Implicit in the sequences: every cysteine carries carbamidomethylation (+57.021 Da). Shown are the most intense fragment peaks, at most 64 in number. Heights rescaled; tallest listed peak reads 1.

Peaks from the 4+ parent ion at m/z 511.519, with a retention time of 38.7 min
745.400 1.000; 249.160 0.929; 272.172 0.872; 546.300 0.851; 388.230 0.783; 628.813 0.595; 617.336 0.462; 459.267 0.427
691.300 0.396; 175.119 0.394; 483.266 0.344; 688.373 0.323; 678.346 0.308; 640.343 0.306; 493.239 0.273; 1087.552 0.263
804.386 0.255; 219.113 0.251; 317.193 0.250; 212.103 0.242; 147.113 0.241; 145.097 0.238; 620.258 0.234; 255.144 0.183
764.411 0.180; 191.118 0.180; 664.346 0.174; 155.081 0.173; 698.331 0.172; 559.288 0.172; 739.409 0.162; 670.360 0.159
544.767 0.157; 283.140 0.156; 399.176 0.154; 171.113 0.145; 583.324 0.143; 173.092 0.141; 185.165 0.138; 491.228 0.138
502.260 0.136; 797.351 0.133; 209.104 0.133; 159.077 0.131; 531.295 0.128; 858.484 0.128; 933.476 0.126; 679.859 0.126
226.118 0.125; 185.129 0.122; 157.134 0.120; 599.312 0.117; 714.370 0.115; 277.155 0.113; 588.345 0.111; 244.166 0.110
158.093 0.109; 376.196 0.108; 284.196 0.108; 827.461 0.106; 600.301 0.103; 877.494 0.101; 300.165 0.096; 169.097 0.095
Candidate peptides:
- GPGAYIPHHASPAVAASAAAAR (0.99)
PTMs: none; Elemental formula: C90H139N29O26; Calculated mass: 2042.0446 Da; Explained intensity: 39%; Bonds covered: 14 of 21; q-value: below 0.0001; Protein match: Uncharacterized protein (Esi_0134_0019, D7FJI2); Position in protein: 411-432
Peak identities: {"155.081": "b2", "158.093": "y1-NH3", "175.119": "y1", "212.103": "b3", "226.118": "internal PGA", "255.144": "a4", "283.140": "b4", "300.165": "y3-NH3", "317.193": "y3", "388.230": "y4", "459.267": "y5", "531.295": "a6", "544.767": "b11 2+", "546.300": "y6", "559.288": "b6", "617.336": "y7", "628.813": "b13 2+", "670.360": "y8-H2O", "678.346": "b14 2+", "688.373": "y8", "858.484": "y10"}

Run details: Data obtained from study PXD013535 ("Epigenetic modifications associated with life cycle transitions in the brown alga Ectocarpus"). Species: Ectocarpus siliculosus. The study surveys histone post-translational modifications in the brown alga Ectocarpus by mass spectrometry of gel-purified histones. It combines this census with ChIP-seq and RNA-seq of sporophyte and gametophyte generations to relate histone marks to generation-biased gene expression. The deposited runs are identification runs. The sample: strain: Ec32; material: histones from isolated nuclei; extract: acid-extracted histones, SDS-PAGE gel band, protease digest. The proteins underwent trypsin digestion. The instrument was Q Exactive HF-X, and the fragmentation method was HCD.